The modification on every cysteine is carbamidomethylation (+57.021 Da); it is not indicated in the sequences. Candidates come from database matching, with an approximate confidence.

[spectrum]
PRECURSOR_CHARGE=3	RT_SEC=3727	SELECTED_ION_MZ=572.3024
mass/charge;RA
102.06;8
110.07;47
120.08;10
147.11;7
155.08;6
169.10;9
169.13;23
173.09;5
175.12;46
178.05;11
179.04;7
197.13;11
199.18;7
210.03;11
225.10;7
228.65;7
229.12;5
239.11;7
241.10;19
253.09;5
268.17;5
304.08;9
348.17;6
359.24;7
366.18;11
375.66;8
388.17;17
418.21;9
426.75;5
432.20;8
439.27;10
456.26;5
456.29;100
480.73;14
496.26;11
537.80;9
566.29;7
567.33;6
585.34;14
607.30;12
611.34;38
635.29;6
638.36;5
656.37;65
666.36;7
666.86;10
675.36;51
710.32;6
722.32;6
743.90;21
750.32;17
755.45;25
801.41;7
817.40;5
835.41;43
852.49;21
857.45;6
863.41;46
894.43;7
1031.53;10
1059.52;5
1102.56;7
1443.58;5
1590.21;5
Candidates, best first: no peptide assigned
Measured neutral mass: 1713.885 Da

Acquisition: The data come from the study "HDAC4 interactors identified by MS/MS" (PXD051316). The sample originates from Homo sapiens. The peptides come from proteins digested with trypsin. Fragment ions were generated by HCD.